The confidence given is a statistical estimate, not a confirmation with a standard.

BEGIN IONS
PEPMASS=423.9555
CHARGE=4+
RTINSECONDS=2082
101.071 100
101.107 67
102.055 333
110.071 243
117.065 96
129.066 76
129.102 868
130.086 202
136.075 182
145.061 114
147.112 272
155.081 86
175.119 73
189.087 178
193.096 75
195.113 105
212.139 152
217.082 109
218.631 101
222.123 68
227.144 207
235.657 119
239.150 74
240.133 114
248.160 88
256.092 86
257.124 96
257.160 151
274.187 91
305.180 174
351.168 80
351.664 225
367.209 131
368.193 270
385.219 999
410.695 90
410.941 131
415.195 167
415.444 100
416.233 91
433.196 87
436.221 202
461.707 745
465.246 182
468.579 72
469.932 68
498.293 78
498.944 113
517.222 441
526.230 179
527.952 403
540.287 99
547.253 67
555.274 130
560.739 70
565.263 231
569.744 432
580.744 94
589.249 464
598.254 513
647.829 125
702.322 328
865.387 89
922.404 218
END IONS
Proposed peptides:
1. KQQLGSEGYHEMGTK (99%)
Mods: none
Calculated monoisotopic mass: 1691.7937 Da
Matched intensity: 74%
Bonds covered: 13 of 14
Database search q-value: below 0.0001
Precursor neutral mass: 1691.793 Da
Marked peaks:
- 101.07: immonium Q
- 101.11: a1
- 102.06: immonium E
- 110.07: immonium H
- 117.07: int(GS-CO)
- 129.10: y1-H2O
- 130.09: y1-NH3
- 136.08: immonium Y
- 145.06: int(GS)
- 147.11: y1
- 189.09: int(SE-CO)
- 217.08: int(SE)
- 239.15: b2-H2O
- 240.13: b2-NH3
- 248.16: y2
- 257.12: int(QQ)
- 257.16: b2
- 305.18: y3
- 351.66: y6^2+
- 367.21: b3-H2O
- 368.19: b3-NH3
- 385.22: b3
- 433.20: y7^2+
- 436.22: y4
- 461.71: y8^2+
- 517.22: y9-H2O^2+
- 526.23: y9^2+
- 547.25: y5-H2O
- 560.74: y10-H2O^2+
- 565.26: y5
- 569.74: y10^2+
- 589.25: y11-H2O^2+
- 598.25: y11^2+
- 702.32: y6
- 865.39: y7
- 922.40: y8

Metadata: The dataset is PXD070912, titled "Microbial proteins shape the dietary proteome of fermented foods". Sample details: material: tempeh; extract: SDS lysate, S-Trap tryptic peptides. Protease: trypsin. Which instrument and fragmentation? Orbitrap Exploris 480 and HCD.